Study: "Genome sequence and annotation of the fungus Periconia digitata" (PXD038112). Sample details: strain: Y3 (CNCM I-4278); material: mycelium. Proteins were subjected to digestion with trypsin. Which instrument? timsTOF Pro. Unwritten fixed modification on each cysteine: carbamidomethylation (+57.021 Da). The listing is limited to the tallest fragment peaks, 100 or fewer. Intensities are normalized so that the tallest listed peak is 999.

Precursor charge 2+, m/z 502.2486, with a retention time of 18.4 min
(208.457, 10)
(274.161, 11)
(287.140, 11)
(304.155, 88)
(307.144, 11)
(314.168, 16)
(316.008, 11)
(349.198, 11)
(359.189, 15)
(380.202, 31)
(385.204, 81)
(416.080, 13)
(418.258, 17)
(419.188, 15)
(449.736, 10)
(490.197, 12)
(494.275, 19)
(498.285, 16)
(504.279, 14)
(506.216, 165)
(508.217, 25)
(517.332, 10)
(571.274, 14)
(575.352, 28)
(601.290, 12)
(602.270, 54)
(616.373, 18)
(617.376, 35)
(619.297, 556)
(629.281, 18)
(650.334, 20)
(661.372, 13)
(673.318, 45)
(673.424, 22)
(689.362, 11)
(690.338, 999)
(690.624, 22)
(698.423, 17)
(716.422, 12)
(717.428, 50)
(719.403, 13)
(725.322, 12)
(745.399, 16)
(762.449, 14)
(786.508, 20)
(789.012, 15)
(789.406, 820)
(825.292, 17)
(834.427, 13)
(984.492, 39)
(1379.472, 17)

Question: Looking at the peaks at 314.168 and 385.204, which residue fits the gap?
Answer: A difference of 71.036 is observed; it matches alanine (A), residue mass 71.037.

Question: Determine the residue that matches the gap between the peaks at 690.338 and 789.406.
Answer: The gap equals 99.068 and corresponds to valine (V), which has a residue mass of 99.068.

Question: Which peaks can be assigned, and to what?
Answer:
m/z 304.155: y(2) +ER
m/z 419.188: y(3) +D
m/z 506.216: y(4) +S
m/z 619.297: y(5) +L
m/z 690.338: y(6) +A
m/z 789.406: y(7) +V
m/z 314.168: b(3) +DVV
m/z 385.204: b(4) +A
m/z 498.285: b(5) +L
m/z 601.290: y(5)-H2O
m/z 602.270: y(5)-NH3
m/z 673.318: y(6)-NH3

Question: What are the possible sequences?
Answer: DVVALSDER 0.99

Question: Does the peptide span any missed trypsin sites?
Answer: Missed cleavages: none.

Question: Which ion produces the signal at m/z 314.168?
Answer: Peak m/z 314.168 -> b(3): the first 3 residues (DVV), charge 1+.

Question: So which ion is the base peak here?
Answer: The annotation at m/z 690.338 is y(6), which stands for the last 6 residues (ALSDER), charge 1+.

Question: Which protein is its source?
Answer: ferric-chelate reductase (NADPH) (PDIGIT_LOCUS12395, A0A9W4XP79), residues 691 to 699.